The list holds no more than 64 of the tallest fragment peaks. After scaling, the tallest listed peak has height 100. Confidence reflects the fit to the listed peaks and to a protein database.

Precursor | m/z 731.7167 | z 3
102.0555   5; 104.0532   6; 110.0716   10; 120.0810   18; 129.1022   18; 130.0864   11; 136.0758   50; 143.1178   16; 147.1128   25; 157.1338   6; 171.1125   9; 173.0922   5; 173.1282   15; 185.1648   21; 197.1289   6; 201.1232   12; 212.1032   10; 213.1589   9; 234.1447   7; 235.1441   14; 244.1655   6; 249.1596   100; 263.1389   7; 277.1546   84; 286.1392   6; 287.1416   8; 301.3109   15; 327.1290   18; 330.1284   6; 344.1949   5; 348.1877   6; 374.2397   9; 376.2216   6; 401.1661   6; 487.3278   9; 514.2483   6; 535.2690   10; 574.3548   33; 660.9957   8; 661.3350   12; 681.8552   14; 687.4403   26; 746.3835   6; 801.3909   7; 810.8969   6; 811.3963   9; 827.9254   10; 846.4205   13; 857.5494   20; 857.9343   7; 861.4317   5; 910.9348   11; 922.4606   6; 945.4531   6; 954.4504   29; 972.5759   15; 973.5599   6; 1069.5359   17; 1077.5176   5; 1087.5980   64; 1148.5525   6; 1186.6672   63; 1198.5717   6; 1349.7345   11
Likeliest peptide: VLPNDPVFLEPHEELTLCK
Match confidence: 90%
Calculated mass: 2192.1187 Da | Precursor mass error: +4.3 ppm | Share of listed intensity explained: 18% | Bonds covered: 5 of 18 | Neutral mass: 2192.128 Da
What each peak is: 147.1128 is y1, 185.1648 is a2, 120.0810 is imm. F, 129.1022 is y1-H2O, 1069.5359 is y9, 661.3350 is y17^3 iso1, 130.0864 is y1-NH3, 827.9254 is y14^2, 110.0716 is imm. H, 535.2690 is y9^2, 213.1589 is b2, 660.9957 is y17^3, 1198.5717 is y10, 102.0555 is imm. E

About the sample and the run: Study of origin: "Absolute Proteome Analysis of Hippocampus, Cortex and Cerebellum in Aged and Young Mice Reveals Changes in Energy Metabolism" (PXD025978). The biological source of the sample is Mus musculus. Conditions of this sample: strain: C57BL/10J; extract: SDS lysate, MED FASP LysC and trypsin digest. The protease used was trypsin. Instrument and fragmentation method: Q Exactive HF, HCD.